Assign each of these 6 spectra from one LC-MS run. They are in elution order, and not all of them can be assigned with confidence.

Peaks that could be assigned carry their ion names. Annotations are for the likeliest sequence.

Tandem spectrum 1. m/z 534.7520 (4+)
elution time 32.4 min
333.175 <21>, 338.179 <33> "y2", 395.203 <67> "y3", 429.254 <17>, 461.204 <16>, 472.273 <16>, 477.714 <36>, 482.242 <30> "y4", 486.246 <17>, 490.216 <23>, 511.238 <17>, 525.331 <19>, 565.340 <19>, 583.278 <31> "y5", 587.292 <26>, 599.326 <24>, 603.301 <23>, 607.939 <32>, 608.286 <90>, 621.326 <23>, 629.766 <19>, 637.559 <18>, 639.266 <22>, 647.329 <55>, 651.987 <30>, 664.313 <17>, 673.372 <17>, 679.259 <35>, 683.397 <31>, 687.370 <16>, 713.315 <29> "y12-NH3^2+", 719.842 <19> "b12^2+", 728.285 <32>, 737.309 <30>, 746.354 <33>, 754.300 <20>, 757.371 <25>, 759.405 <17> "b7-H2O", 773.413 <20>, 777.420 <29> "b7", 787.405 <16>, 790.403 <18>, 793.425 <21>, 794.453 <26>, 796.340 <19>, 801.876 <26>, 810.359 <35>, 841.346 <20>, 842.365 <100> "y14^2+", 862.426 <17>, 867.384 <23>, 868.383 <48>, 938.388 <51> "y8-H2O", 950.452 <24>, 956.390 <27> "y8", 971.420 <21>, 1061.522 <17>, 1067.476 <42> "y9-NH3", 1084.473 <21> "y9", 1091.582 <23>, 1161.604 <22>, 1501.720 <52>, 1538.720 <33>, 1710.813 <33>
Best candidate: TTIHQLT(-h2o)M(ox)QKEEDTSGYR, speculative, 15%; T(-h2o)TIHQLTM(ox)QKEEDTSGYR, speculative, 10%; TT(-h2o)IHQLTM(ox)QKEEDTSGYR, speculative, 10%; anything else, fair, 65%

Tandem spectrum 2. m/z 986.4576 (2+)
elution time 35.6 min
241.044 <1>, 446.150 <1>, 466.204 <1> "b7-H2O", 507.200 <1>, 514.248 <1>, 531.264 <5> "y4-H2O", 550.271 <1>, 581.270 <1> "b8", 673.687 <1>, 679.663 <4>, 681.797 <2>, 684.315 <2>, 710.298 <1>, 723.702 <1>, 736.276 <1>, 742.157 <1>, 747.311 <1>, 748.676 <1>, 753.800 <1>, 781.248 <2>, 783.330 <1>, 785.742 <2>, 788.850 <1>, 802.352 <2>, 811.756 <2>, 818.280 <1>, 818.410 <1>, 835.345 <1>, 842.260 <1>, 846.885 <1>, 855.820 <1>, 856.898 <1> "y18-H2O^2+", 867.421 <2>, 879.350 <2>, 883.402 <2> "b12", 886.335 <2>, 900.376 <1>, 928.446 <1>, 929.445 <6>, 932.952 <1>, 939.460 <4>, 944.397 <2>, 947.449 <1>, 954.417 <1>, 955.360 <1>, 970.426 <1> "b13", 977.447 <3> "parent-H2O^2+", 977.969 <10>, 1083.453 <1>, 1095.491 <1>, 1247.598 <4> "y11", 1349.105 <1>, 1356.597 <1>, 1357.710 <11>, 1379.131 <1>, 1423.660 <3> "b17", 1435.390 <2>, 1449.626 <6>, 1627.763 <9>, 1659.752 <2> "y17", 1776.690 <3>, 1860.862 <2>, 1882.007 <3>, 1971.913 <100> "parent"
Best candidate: GPSAGGGPGSGTSPQVEW(ox)TAR, speculative, 35%; anything else, fair, 65%

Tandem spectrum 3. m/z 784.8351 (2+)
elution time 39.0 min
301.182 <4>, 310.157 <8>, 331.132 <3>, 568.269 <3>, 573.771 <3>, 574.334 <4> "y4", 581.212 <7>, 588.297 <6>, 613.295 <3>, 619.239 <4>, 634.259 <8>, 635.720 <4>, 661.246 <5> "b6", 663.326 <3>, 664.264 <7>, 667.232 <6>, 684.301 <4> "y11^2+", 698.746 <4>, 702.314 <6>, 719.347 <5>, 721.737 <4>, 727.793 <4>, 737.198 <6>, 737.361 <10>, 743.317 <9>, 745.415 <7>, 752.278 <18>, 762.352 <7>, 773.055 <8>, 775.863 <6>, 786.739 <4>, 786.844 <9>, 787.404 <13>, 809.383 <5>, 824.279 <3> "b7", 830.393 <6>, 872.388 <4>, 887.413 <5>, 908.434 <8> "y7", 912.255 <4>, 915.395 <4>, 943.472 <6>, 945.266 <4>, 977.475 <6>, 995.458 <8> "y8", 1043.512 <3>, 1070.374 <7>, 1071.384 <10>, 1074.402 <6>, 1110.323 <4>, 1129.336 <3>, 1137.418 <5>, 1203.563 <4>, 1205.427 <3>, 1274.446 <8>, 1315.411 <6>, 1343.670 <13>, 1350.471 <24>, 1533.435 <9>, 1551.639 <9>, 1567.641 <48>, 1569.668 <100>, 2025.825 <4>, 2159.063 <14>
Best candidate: SNEDQSM(diox)GNWQIK, tentative, 40%; anything else, tentative, 60%

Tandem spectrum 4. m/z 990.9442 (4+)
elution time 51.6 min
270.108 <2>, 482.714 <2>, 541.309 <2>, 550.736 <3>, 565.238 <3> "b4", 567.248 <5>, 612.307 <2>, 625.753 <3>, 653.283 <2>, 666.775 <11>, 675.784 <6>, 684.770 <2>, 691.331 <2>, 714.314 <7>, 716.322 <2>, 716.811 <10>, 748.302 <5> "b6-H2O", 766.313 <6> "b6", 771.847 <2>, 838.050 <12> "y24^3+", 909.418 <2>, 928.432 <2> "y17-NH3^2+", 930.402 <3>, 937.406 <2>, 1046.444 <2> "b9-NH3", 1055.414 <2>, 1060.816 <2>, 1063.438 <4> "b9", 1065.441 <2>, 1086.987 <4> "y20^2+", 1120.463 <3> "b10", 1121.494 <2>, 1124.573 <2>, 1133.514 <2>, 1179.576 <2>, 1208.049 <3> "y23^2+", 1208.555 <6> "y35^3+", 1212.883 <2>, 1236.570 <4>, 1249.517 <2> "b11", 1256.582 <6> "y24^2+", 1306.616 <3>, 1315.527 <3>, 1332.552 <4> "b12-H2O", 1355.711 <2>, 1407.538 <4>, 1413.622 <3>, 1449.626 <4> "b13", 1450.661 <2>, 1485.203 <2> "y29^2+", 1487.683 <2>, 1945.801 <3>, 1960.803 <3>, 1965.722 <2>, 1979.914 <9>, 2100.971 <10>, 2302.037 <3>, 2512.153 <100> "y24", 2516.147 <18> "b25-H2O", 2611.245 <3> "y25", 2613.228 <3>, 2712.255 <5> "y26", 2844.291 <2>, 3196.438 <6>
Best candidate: W(kyn)M(ox)QVSNPEAGETVPGGQAQTGASTESGRQEWSSTHPR, tentative, 40%; anything else, tentative, 60%

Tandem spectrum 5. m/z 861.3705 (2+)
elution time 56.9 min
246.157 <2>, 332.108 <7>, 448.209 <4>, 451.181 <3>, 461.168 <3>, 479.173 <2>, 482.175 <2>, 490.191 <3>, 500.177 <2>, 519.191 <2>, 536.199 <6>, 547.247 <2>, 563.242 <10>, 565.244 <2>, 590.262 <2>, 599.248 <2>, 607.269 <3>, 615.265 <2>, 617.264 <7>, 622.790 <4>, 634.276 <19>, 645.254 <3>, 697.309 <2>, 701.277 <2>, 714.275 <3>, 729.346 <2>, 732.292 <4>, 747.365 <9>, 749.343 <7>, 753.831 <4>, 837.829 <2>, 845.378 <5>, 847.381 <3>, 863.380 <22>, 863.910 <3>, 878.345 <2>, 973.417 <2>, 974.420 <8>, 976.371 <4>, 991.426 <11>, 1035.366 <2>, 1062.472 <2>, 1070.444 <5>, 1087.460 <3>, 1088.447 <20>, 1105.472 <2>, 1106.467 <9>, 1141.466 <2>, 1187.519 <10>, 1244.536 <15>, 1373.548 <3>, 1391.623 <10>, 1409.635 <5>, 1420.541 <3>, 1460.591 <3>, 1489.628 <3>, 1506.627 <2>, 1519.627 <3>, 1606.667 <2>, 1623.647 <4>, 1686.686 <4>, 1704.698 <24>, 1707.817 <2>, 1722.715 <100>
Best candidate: not identified

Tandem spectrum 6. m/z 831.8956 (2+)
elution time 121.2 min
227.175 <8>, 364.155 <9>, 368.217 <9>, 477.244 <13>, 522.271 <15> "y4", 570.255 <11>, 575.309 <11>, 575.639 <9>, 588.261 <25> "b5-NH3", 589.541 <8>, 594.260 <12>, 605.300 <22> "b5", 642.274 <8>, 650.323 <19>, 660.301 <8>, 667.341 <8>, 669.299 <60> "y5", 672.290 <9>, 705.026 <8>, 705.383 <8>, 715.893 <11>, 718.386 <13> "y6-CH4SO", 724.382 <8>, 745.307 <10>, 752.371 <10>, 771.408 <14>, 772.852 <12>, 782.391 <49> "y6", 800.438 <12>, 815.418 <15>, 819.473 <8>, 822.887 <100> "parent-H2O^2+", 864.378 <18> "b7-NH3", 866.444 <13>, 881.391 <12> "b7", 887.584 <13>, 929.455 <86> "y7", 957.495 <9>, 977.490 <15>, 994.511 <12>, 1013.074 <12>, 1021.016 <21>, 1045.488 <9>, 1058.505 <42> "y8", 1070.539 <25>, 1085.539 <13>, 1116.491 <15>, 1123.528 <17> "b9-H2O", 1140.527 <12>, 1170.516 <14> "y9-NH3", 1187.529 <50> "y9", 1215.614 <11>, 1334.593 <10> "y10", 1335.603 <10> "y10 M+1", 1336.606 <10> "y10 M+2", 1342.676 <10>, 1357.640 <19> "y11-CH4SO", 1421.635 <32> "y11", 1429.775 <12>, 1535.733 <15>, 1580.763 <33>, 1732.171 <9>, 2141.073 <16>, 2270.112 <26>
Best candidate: QLSFEEFIM(ox)LM(diox)AR, good, 85%; anything else, speculative, 15%

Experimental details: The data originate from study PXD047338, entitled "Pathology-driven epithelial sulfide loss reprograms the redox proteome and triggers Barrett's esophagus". Sampled organism(s): Homo sapiens. Proteins were proteolysed with trypsin. What were the spectra measured on? timsTOF Pro 2.